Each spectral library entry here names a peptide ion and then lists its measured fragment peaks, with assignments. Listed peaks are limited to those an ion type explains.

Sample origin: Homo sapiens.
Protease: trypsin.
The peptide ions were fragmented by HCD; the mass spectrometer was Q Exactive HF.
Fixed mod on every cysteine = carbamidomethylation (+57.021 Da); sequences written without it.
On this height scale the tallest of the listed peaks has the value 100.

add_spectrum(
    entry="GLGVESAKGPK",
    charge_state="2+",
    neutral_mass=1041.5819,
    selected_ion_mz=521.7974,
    peakList=[(716.393, 100, "y7"), (872.483, 97, "y9"), (143.118, 77, "a2"), (129.102, 52, "y1-H2O"), (228.134, 41, "b3"), (587.350, 38, "y6"), (436.746, 36, "y9++"), (171.112, 23, "b2"), (301.186, 21, "y3"), (299.209, 21, "a4"), (815.460, 14, "y8"), (698.381, 13, "y7-H2O"), (493.287, 13, "y10++"), (429.282, 8, "y4"), (157.097, 8, "GV internal"), (500.320, 7, "y5"), (408.237, 4, "y8++"), (349.695, 4, "y7-H2O++"), (200.139, 4, "a3"), (327.201, 3, "b4"), (699.373, 3, "y7-NH3"), (147.113, 3, "y1"), (358.700, 3, "y7++"), (416.214, 3, "ESAK internal"), (130.086, 2, "y1-NH3"), (283.178, 2, "y3-H2O"), (286.140, 2, "GVE internal")]
)
Match confidence: firm, 99%

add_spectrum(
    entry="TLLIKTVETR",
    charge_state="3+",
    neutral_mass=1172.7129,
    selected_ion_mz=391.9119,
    peakList=[(187.144, 100, "a2"), (605.326, 66, "y5"), (733.420, 54, "y6"), (367.213, 27, "y6++"), (276.168, 15, "y2"), (504.281, 14, "y4"), (175.119, 14, "y1"), (215.139, 13, "b2"), (405.209, 10, "y3"), (423.755, 9, "y7++"), (358.703, 5, "y6-NH3++"), (587.309, 4, "y5-H2O"), (358.209, 3, "y6-H2O++"), (846.503, 3, "y7")]
)
Match confidence: firm, 99%

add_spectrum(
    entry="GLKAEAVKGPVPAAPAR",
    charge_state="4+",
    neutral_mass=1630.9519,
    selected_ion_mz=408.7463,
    peakList=[(343.209, 100, "y3"), (485.283, 62, "y5"), (382.246, 47, "VKGP internal"), (414.245, 43, "y4"), (669.396, 40, "b7"), (525.818, 32, "b11++"), (582.336, 31, "y6"), (175.119, 29, "y1"), (291.672, 26, "y6++"), (172.108, 26, "y3++"), (499.290, 25, "b5"), (169.097, 21, "PA internal"), (246.157, 21, "y2"), (143.118, 15, "a2"), (141.102, 14, "b3-H2O++"), (155.082, 13, "GP internal"), (570.322, 8, "b6"), (326.181, 8, "y3-NH3"), (370.244, 7, "b4"), (476.283, 6, "b10++"), (609.865, 6, "b13++"), (229.131, 5, "y2-NH3"), (127.087, 4, "GP-CO internal"), (418.754, 4, "b9-H2O++"), (397.219, 3, "y4-NH3"), (158.092, 3, "y1-NH3"), (352.237, 3, "b4-H2O")]
)
Match confidence: firm, 99%

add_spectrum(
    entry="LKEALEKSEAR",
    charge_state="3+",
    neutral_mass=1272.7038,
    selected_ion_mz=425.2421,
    peakList=[(580.814, 100, "y10++"), (462.230, 99, "y4"), (516.769, 81, "y9++"), (590.329, 61, "y5"), (246.156, 58, "y2"), (719.362, 55, "y6"), (507.762, 53, "y9-H2O++"), (832.444, 28, "y7"), (240.135, 27, "KE-H2O internal"), (452.247, 25, "y8++"), (416.728, 14, "y7++"), (903.492, 13, "y8"), (1032.526, 13, "y9"), (201.088, 12, "EA internal"), (572.316, 12, "y5-H2O"), (314.171, 9, "EAL internal"), (351.185, 8, "y6-H2O++"), (371.229, 8, "b3"), (258.145, 7, "KE internal"), (444.219, 7, "y4-H2O"), (375.197, 7, "y3"), (243.135, 6, "LE internal"), (183.078, 6, "EA-H2O internal"), (231.616, 5, "y4++")]
)
Match confidence: firm, 99%